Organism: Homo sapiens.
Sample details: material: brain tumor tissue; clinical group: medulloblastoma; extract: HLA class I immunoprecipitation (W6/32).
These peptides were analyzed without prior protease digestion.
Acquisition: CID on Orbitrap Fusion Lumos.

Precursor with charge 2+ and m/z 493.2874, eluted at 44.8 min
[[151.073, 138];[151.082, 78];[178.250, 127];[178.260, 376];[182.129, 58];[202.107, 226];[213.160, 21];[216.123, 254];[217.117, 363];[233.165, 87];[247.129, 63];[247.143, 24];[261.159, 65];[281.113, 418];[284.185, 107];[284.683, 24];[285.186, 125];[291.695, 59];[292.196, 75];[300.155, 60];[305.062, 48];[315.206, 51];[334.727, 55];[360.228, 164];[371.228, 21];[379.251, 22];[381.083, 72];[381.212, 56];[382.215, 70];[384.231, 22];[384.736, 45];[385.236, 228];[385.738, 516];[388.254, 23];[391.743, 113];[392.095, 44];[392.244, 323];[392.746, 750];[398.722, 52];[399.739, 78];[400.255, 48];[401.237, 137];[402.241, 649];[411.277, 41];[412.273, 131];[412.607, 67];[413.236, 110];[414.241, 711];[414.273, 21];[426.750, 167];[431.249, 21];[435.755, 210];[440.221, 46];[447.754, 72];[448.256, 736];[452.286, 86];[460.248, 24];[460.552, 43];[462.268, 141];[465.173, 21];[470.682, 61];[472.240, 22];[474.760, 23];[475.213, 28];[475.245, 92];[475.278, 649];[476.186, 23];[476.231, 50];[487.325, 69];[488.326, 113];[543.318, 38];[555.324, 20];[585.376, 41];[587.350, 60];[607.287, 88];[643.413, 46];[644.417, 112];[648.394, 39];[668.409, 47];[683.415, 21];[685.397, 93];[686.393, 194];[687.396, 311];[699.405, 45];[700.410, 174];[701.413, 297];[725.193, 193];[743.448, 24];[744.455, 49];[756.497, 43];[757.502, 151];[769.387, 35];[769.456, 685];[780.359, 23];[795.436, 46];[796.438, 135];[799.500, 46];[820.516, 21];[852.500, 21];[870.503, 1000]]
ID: GEIVRLTTP
Est. probability: 0.99
PTMs: none
Theoretical neutral mass: 984.5604 Da
Explained intensity: 23%
Backbone bonds with an ion: 7 of 8
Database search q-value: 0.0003
Protein: Dipeptidyl peptidase 9 (DPP9, Q86TI2)
Position in protein: 536-544
Protein's organism: Homo sapiens
Measured neutral mass: 984.560 Da
Stretches of unproven order: G1-E2
Fragment matches:
217.117,y2
431.249,y4
587.350,y5
799.500,y7
400.255,y7^2
300.155,b3
555.324,b5
668.409,b6
769.456,b7
385.236,b7^2
870.503,b8
435.755,b8^2
413.236,y4-H2O
391.743,y7-NH3^2
381.212,b4-H2O
852.500,b8-H2O
426.750,b8-H2O^2